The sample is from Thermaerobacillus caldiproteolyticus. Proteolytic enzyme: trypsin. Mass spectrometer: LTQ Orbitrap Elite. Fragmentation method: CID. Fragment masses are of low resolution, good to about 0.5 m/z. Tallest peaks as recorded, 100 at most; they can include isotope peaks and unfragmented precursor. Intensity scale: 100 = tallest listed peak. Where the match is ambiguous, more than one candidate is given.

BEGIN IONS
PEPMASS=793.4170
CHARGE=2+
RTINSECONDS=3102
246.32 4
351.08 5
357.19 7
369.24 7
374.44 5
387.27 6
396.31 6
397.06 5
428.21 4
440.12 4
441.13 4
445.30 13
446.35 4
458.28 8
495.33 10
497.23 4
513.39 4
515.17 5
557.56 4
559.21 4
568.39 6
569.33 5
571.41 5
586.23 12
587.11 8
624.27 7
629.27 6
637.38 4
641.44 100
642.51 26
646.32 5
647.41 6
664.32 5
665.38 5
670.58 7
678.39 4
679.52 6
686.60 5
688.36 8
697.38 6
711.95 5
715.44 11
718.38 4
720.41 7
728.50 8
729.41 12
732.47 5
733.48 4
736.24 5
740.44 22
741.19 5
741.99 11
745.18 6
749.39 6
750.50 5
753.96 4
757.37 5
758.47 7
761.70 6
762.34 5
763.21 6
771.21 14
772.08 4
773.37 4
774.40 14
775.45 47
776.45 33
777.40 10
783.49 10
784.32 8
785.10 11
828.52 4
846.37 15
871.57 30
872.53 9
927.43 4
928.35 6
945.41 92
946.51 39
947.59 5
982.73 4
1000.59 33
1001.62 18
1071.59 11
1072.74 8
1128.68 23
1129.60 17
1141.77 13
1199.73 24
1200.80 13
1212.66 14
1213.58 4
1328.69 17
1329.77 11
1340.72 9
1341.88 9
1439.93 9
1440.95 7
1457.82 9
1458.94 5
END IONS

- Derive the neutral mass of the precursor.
  Take the m/z, subtract 1.00728, multiply what remains by 2, and you get 1584.819 Da.

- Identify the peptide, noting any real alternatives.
  1. KEEAGAEMVPVAQVK | 0.99

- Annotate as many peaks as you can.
  y2+	246.32
y3-NH3+	357.19
b3-H2O+	369.24
b3+	387.27
y4+	445.30
y4+ isotope	446.35
b4+	458.28
b5-H2O+	497.23
b6-H2O+	568.39
b6+	586.23
y6+	641.44
y6+ isotope	642.51
b7-H2O+	697.38
b7+	715.44
y14++	729.41
y7+	740.44
b8+	846.37
y8+	871.57
y8+ isotope	872.53
b9-H2O+	927.43
b9-NH3+	928.35
b9+	945.41
b9+ isotope	946.51
y9+	1000.59
y9+ isotope	1001.62
y10+	1071.59
y10+ isotope	1072.74
y11+	1128.68
y11+ isotope	1129.60
y12+	1199.73
y12+ isotope	1200.80
b12+	1212.66
b12+ isotope	1213.58
y13+	1328.69
y13+ isotope	1329.77
b13+	1340.72
y14+	1457.82
y14+ isotope	1458.94

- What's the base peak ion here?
  At m/z 641.44: y6+, corresponding to the last 6 residues (PVAQVK), charge 1+.

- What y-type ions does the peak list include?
  y2, y4, y6, y7, y8, y9, y10, y11, y12, y13 and y14.